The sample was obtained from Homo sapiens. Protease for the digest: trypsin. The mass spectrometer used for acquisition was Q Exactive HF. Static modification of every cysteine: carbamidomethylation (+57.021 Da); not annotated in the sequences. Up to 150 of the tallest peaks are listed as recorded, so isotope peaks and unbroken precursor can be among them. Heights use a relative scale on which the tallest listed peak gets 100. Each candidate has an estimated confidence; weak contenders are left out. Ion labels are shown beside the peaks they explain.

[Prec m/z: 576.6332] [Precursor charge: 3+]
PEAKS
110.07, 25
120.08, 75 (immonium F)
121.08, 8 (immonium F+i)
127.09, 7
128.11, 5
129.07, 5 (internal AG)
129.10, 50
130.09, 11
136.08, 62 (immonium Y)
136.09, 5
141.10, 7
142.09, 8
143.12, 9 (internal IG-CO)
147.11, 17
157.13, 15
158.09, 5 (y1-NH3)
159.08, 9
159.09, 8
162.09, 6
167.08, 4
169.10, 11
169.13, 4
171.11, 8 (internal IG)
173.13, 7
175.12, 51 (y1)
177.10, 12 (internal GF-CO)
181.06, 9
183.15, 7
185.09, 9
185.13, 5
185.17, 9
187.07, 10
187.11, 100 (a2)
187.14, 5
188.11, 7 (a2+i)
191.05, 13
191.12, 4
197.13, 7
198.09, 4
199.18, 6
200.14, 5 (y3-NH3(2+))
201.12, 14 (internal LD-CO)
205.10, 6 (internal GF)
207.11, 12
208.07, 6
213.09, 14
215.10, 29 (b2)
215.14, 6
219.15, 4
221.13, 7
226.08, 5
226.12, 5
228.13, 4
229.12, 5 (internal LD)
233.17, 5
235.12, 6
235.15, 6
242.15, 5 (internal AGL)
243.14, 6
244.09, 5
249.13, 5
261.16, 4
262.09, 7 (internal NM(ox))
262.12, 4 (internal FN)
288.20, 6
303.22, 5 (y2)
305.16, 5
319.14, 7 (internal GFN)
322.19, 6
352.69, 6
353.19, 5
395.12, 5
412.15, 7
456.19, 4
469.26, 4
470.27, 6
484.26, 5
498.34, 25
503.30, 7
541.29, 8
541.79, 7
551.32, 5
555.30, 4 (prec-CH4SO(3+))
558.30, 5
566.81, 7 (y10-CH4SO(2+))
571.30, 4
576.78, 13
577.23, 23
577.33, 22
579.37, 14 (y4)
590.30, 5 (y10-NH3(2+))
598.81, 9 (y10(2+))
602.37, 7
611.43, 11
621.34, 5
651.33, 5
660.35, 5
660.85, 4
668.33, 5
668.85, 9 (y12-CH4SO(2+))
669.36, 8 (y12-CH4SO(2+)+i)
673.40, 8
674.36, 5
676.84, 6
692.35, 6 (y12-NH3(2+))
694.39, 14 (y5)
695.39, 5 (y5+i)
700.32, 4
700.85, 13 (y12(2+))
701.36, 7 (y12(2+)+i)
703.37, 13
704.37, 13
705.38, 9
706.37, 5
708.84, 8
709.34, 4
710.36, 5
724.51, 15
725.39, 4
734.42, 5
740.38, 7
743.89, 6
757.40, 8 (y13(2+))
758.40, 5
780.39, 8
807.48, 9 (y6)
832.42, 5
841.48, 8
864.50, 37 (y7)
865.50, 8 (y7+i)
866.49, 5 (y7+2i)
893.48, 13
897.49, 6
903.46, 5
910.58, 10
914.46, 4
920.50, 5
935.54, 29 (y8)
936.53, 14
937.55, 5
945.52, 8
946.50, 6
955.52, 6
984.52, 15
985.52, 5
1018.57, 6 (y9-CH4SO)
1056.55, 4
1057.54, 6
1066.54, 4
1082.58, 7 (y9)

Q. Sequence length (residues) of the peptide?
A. Its length is 15 residues.

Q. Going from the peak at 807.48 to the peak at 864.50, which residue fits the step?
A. Measured gap 57.02 versus residue mass 57.02: a match to glycine (G).

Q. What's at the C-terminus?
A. Arginine, i.e. R.

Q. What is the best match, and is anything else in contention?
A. DVIGFNM(ox)AGLDYLKR
Match confidence: confident, 99%

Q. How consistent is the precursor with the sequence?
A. A theoretical m/z of 576.6310 puts the error at +3.8 ppm.